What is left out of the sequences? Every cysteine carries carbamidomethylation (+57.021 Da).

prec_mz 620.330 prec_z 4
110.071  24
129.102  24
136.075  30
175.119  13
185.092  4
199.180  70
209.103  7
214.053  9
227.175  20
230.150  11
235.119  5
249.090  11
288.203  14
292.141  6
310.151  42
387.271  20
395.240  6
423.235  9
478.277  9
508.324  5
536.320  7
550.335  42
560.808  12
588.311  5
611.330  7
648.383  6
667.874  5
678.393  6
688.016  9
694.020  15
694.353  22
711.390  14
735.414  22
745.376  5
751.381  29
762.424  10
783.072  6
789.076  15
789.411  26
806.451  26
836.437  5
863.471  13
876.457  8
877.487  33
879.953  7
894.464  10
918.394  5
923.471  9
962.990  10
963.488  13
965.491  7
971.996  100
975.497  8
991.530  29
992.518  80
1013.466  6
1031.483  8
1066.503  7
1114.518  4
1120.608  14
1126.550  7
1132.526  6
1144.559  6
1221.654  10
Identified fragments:
175.119 y1 +R
288.203 y2 +L
387.271 y3 +V
550.335 y4 +Y
678.393 y5 +Q
735.414 y6 +G
806.451 y7 +A
877.487 y8 +A
992.518 y9 +D
1120.608 y10 +K
560.808 y10²⁺
1221.654 y11 +T
611.330 y11²⁺
667.874 y12²⁺ +L
711.390 y13²⁺ +S
836.437 y15²⁺ +SY
879.953 y16²⁺ +S
923.471 y17²⁺ +S
971.996 y18²⁺ +P
694.020 y19³⁺ +H
751.381 y21³⁺ +TA
789.076 y22³⁺ +L
227.175 b2 +LL
536.320 b5 +TAH
894.464 b9
1144.559 b11 +YS
975.497 y9-NH3
962.990 y18-H2O²⁺
963.488 y18-NH3²⁺
876.457 b9-H2O
199.180 a2
508.324 a5
185.092 PS internal
209.103 AH internal
230.150 TK internal
235.119 HP internal
292.141 TAH-H2O internal
310.151 TAH internal
423.235 LTAH internal
110.071 imm(H)
136.075 imm(Y)
694.353 y19³⁺ M+1
789.411 y22³⁺ M+1
Best candidate: LLTAHPSSSYSLTKDAAGQYVLR, 99%
PTMs: none
Theoretical neutral mass: 2477.2914 Da
Matched intensity: 81%
Backbone bonds with an ion: 21 of 22
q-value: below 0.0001
Order taken from the database: T3-A4

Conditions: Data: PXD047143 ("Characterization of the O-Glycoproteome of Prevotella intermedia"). Taxonomy: Prevotella intermedia ATCC 25611 = DSM 20706. Experimental condition: strain: ATCC 25611. The sample was digested using trypsin. Spectra from Orbitrap Fusion Lumos.